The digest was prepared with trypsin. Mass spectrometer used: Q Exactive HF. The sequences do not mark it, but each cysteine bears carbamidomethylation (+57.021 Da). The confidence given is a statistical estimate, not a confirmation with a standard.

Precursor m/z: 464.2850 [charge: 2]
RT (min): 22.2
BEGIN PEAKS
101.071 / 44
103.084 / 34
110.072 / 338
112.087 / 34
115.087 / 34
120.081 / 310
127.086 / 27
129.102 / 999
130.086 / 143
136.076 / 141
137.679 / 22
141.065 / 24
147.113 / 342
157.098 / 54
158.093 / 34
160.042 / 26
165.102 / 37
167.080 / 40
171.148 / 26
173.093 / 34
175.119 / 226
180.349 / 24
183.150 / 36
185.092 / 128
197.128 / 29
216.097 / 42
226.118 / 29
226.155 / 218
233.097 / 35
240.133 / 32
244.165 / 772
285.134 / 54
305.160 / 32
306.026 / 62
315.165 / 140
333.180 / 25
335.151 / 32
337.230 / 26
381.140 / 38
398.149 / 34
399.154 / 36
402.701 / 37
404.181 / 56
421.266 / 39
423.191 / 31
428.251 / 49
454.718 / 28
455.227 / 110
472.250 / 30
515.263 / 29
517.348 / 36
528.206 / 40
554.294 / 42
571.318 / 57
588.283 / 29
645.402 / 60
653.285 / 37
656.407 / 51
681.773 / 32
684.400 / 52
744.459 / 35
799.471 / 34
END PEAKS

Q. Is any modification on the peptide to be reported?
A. No reportable modification.

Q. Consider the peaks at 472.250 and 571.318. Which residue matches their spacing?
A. The step is 99.068; valine (V) has residue mass 99.068 and matches it.

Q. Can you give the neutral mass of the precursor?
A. 926.555 Da, calculated as (m/z − 1.00728) × 2.

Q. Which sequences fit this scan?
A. KQSQVIPK, probability 0.99

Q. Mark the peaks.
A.
147.113,y1
244.165,y2
799.471,y7
472.250,b4
571.318,b5
684.400,b6
129.102,y1-H2O
130.086,y1-NH3
226.155,y2-H2O
240.133,b2-NH3
455.227,b4-NH3
554.294,b5-NH3
656.407,a6
315.165,internal SQV
428.251,internal SQVI
101.071,Q immonium

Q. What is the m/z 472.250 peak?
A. Peak m/z 472.250 -> b4: the first 4 residues (KQSQ), charge 1+.

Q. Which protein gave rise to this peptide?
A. Glutamyl-tRNA(Gln) amidotransferase subunit B, mitochondrial (GATB, O75879), residues 174 to 181.

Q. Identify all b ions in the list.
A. b4, b5 and b6.

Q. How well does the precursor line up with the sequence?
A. By calculation the m/z is 464.2847, which means an error of +0.6 ppm.